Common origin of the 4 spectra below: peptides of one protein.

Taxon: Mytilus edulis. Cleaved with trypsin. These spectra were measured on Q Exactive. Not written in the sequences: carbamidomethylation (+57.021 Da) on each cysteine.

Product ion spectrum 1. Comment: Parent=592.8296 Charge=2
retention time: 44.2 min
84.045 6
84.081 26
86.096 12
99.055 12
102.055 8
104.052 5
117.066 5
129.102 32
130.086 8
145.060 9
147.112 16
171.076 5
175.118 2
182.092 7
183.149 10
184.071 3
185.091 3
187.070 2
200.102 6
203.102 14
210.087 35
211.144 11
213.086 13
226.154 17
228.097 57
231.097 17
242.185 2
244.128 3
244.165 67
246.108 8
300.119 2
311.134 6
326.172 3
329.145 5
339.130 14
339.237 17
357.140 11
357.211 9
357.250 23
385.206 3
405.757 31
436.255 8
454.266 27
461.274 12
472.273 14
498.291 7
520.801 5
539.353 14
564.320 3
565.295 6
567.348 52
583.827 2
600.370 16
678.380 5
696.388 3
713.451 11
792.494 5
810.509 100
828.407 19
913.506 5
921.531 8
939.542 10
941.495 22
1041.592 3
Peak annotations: y1+ 147.112, y2+ 244.165, y3+ 357.250, y4+ 472.273, y5+ 600.370, y6+ 713.451, y7+ 810.509, y7++ 405.757, y8+ 939.542, y9++ 520.801, y10++ 564.320, b2+ 145.060, b3+ 246.108, b8+ 828.407, b9+ 941.495, y1-H2O+ 129.102, y1-NH3+ 130.086, y2-H2O+ 226.154, y3-H2O+ 339.237, y4-H2O+ 454.266, y7-H2O+ 792.494, y8-H2O+ 921.531, y8-H2O++ 461.274, b3-H2O+ 228.097, b4-H2O+ 357.140, a2+ 117.066, parent-H2O++ 583.827, int(PL-CO) 183.149, int(TE-CO) 203.102, int(PL) 211.144, int(TE-H2O) 213.086, int(TE) 231.097, int(LK) 242.185, int(KD) 244.128, int(DLP) 326.172, int(LKD) 357.211, int(PLKDL) 567.348, immonium E-H2O 84.045, immonium K-NH3 84.081, immonium L/I 86.096, immonium E 102.055
Rank 1: GSTEPLKDLPK
Probability correct: 99%

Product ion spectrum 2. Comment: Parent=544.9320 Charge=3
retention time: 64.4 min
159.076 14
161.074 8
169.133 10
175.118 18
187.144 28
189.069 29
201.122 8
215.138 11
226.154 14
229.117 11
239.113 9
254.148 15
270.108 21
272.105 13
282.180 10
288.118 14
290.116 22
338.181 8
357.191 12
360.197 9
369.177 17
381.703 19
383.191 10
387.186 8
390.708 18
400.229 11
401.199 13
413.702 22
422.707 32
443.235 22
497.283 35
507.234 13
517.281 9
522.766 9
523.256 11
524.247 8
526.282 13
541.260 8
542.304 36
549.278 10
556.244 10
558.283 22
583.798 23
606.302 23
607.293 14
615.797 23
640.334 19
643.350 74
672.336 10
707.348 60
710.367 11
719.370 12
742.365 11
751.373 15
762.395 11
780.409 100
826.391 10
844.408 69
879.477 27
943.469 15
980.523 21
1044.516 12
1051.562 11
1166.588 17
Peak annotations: y1+ 175.118, y3+ 360.197, y4+ 507.234, y5+ 606.302, y6+ 707.348, y7+ 844.408, y7++ 422.707, y8+ 943.469, y9+ 1044.516, y9++ 522.766, y10++ 558.283, y11++ 615.797, y12++ 672.336, y14++ 751.373, b2+ 189.069, b3+ 290.116, y4-CH4SO+ 443.235, y5-CH4SO+ 542.304, y6-CH4SO+ 643.350, y7-CH4SO+ 780.409, y7-H2O+ 826.391, y7-CH4SO++ 390.708, y7-H2O++ 413.702, y8-CH4SO+ 879.477, y9-CH4SO+ 980.523, y10-CH4SO+ 1051.562, y10-CH4SO++ 526.282, y10-H2O++ 549.278, y11-CH4SO+ 1166.588, y11-CH4SO++ 583.798, y14-CH4SO++ 719.370, y14-H2O++ 742.365, b3-H2O+ 272.105, a2+ 161.074, int(DAT-H2O) 270.108, int(DAT) 288.118, int(TVH) 338.181, int(GTLD) 387.186, int(TLDA) 401.199
Rank 1: MGTLDATVHTVM[Oxidation]ANR
Probability correct: 99%

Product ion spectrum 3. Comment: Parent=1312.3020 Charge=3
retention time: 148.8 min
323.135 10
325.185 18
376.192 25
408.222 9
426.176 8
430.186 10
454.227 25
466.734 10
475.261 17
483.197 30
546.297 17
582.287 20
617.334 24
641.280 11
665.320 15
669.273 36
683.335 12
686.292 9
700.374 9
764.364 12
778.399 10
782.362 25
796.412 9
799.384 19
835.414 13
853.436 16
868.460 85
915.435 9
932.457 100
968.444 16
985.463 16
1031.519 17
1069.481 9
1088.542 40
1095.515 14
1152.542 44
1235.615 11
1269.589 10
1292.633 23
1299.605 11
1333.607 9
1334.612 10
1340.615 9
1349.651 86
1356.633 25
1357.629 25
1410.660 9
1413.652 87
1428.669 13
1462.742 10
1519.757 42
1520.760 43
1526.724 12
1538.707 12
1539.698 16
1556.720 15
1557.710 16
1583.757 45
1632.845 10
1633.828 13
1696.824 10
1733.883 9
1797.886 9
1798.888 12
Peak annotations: y3+ 376.192, y4+ 475.261, y5+ 546.297, y6+ 617.334, y7+ 764.364, y8+ 835.414, y9+ 932.457, y9++ 466.734, y10+ 1095.515, y11+ 1152.542, y12+ 1299.605, y13+ 1356.633, y14+ 1413.652, y15+ 1526.724, y16+ 1583.757, y17+ 1696.824, y18+ 1797.886, b6+ 799.384, b7+ 985.463, b11+ 1357.629, b12+ 1428.669, b13+ 1556.720, y7-CH4SO+ 700.374, y9-CH4SO+ 868.460, y9-NH3+ 915.435, y10-CH4SO+ 1031.519, y11-CH4SO+ 1088.542, y12-CH4SO+ 1235.615, y13-CH4SO+ 1292.633, y14-CH4SO+ 1349.651, y15-CH4SO+ 1462.742, y16-CH4SO+ 1519.757, y17-CH4SO+ 1632.845, y18-CH4SO+ 1733.883, b3-NH3+ 426.176, b4-NH3+ 483.197, b5-NH3+ 669.273, b6-NH3+ 782.362, b7-NH3+ 968.444, b8-NH3+ 1069.481, b11-NH3+ 1340.615, b12-H2O+ 1410.660, b13-H2O+ 1538.707, b13-NH3+ 1539.698, int(PNL) 325.185, int(WGW) 430.186, int(PNLE) 454.227, int(PNLEQ) 582.287, int(PNLEQT) 683.335, y16-CH4SO+ M+1 1520.760, y18+ M+1 1798.888
Rank 1: QQWGWLWTEAAAQPNLEQTLGIGGFGYPAM[Oxidation]AAVNSR
Probability correct: 99%

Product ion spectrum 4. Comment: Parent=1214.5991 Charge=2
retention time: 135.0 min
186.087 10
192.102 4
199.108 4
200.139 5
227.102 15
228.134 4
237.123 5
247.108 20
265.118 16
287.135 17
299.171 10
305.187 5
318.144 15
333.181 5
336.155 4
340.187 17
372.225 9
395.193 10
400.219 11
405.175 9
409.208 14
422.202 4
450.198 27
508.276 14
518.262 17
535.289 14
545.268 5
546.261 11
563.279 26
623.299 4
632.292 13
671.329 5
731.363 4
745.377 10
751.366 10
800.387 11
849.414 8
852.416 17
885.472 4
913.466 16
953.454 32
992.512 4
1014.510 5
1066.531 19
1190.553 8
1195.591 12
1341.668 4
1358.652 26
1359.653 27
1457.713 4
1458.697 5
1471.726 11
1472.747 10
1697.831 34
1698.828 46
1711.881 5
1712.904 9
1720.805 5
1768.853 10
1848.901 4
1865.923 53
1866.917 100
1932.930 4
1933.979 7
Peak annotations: y3+ 409.208, y4+ 508.276, y5+ 623.299, y6+ 751.366, y7+ 852.416, y8+ 953.454, y9+ 1066.531, y10+ 1195.591, y11+ 1358.652, y12+ 1471.726, y14+ 1697.831, y14++ 849.414, y15+ 1768.853, y16+ 1865.923, b2+ 265.118, b3+ 336.155, b4+ 450.198, b5+ 563.279, b7+ 731.363, y16-NH3+ 1848.901, b2-H2O+ 247.108, b3-H2O+ 318.144, b5-H2O+ 545.268, b5-NH3+ 546.261, b13-H2O+ 1457.713, b13-NH3+ 1458.697, a2+ 237.123, a4+ 422.202, a5+ 535.289, int(AN) 186.087, int(PE-CO) 199.108, int(NL-CO) 200.139, int(PE) 227.102, int(NL) 228.134, int(TAN) 287.135, int(ANL) 299.171, int(PEI) 340.187, int(PAPE) 395.193, int(TANL) 400.219, int(PEIYE) 632.292, int(PEIYEI) 745.377, y11+ M+1 1359.653, y14+ M+1 1698.828, y16+ M+1 1866.917
Rank 1: YTANLPAPEIYEITTQDVFDK
Probability correct: 99%

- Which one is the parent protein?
  protein disulfide-isomerase (MEDL_3783, A0A8S3PWP0).

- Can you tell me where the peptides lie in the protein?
  MGTLDATVHTVMANR (70-84), YTANLPAPEIYEITTQDVFDK (126-146), QQWGWLWTEAAAQPNLEQTLGIGGFGYPAMAAVNSR (187-222), GSTEPLKDLPK (250-260).

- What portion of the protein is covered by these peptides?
  83 of 294 residues covered (28%).